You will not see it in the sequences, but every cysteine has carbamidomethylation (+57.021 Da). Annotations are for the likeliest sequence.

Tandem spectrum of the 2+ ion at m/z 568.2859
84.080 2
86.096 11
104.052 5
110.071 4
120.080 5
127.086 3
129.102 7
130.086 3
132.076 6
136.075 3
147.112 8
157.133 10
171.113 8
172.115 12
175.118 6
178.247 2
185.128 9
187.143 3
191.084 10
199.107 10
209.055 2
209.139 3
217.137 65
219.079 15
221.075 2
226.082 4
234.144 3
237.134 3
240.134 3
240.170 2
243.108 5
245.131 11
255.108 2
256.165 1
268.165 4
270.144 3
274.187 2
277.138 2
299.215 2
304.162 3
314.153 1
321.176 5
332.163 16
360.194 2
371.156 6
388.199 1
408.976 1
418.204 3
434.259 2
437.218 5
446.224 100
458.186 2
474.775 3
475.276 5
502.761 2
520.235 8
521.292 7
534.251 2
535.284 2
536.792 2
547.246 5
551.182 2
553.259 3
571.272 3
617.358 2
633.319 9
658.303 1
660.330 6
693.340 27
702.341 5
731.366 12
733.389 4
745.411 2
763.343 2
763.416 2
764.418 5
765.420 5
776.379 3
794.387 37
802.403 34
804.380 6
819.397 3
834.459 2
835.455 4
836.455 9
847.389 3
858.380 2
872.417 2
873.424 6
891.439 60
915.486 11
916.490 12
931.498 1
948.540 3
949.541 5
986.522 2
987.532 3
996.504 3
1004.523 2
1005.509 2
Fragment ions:
imm(K-NH3)	84.080
imm(L/I)	86.096
imm(M)	104.052
y1-H2O	129.102
y1-NH3	130.086
y1	147.112
internal PT-CO	171.113
internal PT	199.107
a2	217.137
y2	234.144
b2	245.131
y3	321.176
internal PTGD	371.156
y4	434.259
y9-H2O^2	437.218
y9^2	446.224
internal PTGDS	458.186
y10^2	502.761
y5	521.292
internal PTGDSI	571.272
y7	693.340
y8-H2O	776.379
y8	794.387
y9-H2O	873.424
y9	891.439
y10	1004.523
Matches:
* MLPTGDSISSK (0.99)
Modified residues: none
Chemical formula: C47H82N12O18S
Calculated mass: 1134.5591 Da
Error: -1.6 ppm
Bond coverage: 9 of 10
Observed mass: 1134.557 Da
Order taken from the database: G5-D6
Probable co-eluting peptide: M(ox)AIAALENER, charge 2, m/z 567.28; its peaks: y1 175.118, b2 219.079, y2 304.162, b3 332.163, y3 418.204, y4 547.246, y5 660.330, y6 731.366, y7 802.403, y8 915.486, y9 986.522

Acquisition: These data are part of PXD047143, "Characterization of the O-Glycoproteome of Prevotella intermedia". The sample was taken from Prevotella intermedia ATCC 25611 = DSM 20706. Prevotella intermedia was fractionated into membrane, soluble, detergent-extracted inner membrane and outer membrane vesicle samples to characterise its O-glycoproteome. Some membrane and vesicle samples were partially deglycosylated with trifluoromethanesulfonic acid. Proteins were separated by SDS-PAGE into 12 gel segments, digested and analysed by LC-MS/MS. Sample conditions: strain: ATCC 25611. Proteolysis was carried out with trypsin. Acquisition instrument: Orbitrap Fusion Lumos.